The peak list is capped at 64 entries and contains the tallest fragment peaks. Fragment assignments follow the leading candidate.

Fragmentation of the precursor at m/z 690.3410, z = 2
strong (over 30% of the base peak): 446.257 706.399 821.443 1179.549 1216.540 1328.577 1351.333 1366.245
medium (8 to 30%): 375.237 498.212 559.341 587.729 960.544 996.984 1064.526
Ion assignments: 1179.549 = y10, 821.443 = y7, 446.257 = y4, 1216.540 = b11-NH3, 1064.526 = y9, 559.341 = y5
Proposed peptides: {"VTDNEDFLADLK": 0.90}
Calculated monoisotopic mass: 1378.6616 Da
Share of listed intensity explained: 41%
Backbone bonds with an ion: 5 of 11
Cleavage: one end was not made by the enzyme
Stretches of unproven order: V1-T2, N4-E5, D6-F7, A9-K12

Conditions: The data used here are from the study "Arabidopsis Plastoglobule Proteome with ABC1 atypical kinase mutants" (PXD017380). The sample was prepared from Arabidopsis thaliana. The sample: strain: Col-0; time: 2.5 weeks growth; medium: soil, 16 hour photoperiod. Digestion: trypsin. Mass spectrometer used: Q Exactive.